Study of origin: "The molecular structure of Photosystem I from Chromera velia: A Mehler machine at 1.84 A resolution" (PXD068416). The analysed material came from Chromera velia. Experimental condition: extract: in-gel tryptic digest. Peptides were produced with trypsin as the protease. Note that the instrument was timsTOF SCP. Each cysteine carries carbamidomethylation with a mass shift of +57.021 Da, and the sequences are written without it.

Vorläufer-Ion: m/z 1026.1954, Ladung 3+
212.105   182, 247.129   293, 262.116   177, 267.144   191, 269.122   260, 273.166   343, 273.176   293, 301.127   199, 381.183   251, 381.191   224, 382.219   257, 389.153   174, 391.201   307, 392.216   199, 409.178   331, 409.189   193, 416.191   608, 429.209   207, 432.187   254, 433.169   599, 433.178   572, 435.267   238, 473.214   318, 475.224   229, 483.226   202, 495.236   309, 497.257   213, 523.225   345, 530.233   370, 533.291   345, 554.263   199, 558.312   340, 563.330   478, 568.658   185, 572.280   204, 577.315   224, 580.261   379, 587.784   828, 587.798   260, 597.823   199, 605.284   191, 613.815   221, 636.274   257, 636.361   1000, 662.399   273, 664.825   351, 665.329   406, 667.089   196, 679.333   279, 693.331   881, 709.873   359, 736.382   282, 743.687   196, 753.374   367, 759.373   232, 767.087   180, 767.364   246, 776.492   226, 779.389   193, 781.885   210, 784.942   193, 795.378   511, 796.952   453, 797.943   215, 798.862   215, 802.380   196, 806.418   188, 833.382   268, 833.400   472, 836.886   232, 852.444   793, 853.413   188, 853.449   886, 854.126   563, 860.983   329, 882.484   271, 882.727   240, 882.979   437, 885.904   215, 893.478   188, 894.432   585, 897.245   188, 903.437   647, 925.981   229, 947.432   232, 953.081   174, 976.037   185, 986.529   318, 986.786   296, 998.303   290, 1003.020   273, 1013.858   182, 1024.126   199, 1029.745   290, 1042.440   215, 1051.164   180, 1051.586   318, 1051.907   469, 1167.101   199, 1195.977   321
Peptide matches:
- LWNRLSQVNDFPSTM(+15.99)PEGNVIVQIFR, probability 90%
PTMs: oxidation on M15
Chemical formula: C138H214N38O40S
Monoisotopic mass: 3075.5600 Da
Explained intensity: 16%
Bond coverage: 8 of 25
Source protein: photosystem I (psaB, D9IXI4)
Neutral mass: 3075.564 Da
Order taken from the database: L1-D10, P12-S13, P16-I21, I24-R26
Annotated peaks: 435.267 (y3), 563.330 (y4), 613.815 (b10++), 636.361 (y11++), 662.399 (y5), 709.873 (y12++), 779.389 (b13++), 852.444 (y15++), 894.432 (b15-H2O++), 903.437 (b15++), 925.981 (y16++)